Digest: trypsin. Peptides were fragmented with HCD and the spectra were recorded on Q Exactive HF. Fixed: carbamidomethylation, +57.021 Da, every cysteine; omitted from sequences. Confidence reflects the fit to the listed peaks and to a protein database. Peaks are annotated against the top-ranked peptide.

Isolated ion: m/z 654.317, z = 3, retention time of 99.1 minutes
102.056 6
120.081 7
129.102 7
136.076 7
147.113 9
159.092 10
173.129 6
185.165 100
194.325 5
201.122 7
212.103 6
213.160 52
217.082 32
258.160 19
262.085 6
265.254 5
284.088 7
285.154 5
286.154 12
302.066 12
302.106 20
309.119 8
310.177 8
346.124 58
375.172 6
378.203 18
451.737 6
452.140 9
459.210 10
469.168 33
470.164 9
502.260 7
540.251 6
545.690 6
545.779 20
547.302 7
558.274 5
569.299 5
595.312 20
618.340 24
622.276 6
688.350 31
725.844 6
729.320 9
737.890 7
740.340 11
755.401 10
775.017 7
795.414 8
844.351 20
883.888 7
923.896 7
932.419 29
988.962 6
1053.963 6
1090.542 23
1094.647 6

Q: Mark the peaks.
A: a1 (102.056); immonium F (120.081); immonium W (159.092); y6^2 (378.203); y7^2 (451.737); b5-H2O (469.168); y8^2 (502.260); y9^2 (545.779); y4 (547.302); y10^2 (595.312); y5 (618.340); y11^2 (688.350); y12^2 (737.890); y6 (755.401); y9 (1090.542)

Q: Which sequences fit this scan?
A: EGANDVWVSTFHALCVR, high, 99%

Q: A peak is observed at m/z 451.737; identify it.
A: The m/z 451.737 peak is y7^2, meaning the last 7 residues (FHALCVR), charge 2+.

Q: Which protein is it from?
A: ATP-dependent DNA helicase (BSQ49_01895, A0A3Q8CAJ6, Liquorilactobacillus hordei), residues 80 to 96.

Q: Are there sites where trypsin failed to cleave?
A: The peptide contains none.

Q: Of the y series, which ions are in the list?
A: y4, y5, y6, y7, y8, y9, y10, y11 and y12.